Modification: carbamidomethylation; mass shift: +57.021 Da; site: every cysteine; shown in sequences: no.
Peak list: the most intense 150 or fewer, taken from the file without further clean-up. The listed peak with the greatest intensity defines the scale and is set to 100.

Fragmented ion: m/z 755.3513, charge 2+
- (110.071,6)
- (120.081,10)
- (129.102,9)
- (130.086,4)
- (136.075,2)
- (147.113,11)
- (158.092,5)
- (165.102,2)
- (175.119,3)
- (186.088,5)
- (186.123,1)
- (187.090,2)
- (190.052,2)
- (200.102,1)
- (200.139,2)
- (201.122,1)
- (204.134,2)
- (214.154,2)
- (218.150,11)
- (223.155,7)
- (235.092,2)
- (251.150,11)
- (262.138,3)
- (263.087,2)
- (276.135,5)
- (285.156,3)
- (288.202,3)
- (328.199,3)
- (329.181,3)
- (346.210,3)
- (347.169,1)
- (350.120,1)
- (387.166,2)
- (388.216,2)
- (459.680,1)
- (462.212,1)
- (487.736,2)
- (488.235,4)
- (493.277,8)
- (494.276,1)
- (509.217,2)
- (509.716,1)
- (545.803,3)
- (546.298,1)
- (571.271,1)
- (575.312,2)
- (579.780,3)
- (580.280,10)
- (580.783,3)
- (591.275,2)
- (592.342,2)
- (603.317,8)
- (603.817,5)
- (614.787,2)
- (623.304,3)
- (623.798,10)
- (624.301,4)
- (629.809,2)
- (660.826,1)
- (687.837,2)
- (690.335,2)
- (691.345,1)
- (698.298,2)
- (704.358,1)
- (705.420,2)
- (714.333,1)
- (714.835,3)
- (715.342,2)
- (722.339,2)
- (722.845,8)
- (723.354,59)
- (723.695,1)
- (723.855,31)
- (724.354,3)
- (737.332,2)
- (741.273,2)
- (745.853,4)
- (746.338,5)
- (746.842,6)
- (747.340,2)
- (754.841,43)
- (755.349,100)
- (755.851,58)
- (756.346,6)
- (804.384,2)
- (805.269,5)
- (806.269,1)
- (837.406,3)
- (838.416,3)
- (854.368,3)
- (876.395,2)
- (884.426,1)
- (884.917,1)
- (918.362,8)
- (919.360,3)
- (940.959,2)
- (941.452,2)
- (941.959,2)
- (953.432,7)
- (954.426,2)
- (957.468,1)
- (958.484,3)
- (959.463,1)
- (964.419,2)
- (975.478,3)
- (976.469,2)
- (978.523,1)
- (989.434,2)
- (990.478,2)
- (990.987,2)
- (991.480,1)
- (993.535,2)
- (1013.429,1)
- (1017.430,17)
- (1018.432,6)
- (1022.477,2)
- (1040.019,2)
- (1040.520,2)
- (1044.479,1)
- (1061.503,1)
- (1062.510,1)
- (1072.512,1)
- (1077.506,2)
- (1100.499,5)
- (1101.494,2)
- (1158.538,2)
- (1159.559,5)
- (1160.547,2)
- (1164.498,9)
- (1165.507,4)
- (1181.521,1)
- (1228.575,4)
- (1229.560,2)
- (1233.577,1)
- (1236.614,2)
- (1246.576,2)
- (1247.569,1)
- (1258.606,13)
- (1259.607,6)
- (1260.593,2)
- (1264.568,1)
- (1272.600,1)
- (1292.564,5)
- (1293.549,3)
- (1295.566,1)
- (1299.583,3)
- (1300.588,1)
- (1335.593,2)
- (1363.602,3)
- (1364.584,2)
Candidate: [+42.0106]-M[+15.9949]DDRNDLVFQAK
Posterior probability: 99%
Elemental formula: C63H100N18O23S
Calculated mass: 1508.6929 Da
Mass error: -3.2 ppm
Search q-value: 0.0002
Observed mass: 1508.688 Da
Order taken from the database: R4-D6
Explained peaks: 120.081 -> F immonium | 129.102 -> y1-H2O | 130.086 -> y1-NH3 | 147.113 -> y1 | 190.052 -> b1 | 200.139 -> y2-H2O | 201.122 -> y2-NH3 | 218.150 -> y2 | 328.199 -> y3-H2O | 329.181 -> y3-NH3 | 346.210 -> y3 | 347.169 -> FQA internal | 459.680 -> b7 2+ | 493.277 -> y4 | 494.276 -> y4 isotope | 509.217 -> b8 2+ | 509.716 -> b8 2+ isotope | 545.803 -> y9 2+ | 575.312 -> y5-NH3 | 592.342 -> y5 | 603.317 -> y10 2+ | 603.817 -> y10 2+ isotope | 660.826 -> y11 2+ | 705.420 -> y6 | 723.354 -> precursor-CH4SO 2+ | 723.855 -> precursor-CH4SO 2+ isotope | 724.354 -> precursor-CH4SO 2+ 2nd isotope | 746.338 -> precursor-H2O 2+ | 746.842 -> precursor-NH3 2+ | 747.340 -> precursor-NH3 2+ isotope | 755.349 -> precursor 2+ | 755.851 -> precursor 2+ isotope | 805.269 -> b6 | 806.269 -> b6 isotope | 854.368 -> b7-CH4SO | 918.362 -> b7 | 919.360 -> b7 isotope | 953.432 -> b8-CH4SO | 989.434 -> a8 | 1017.430 -> b8 | 1018.432 -> b8 isotope | 1100.499 -> b9-CH4SO | 1101.494 -> b9-CH4SO isotope | 1164.498 -> b9 | 1165.507 -> b9 isotope | 1264.568 -> a10 | 1292.564 -> b10 | 1335.593 -> a11 | 1363.602 -> b11

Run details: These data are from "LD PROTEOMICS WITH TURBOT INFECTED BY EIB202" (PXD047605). Organism(s): Scophthalmus maximus. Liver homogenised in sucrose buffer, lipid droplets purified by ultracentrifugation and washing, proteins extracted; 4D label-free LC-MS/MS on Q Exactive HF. Experimental condition: material: liver lipid droplets; time: 48 hours post-injection; treatment: PBS injection (control). Proteolysis was carried out with trypsin. Instrument = Q Exactive HF; fragmentation = HCD.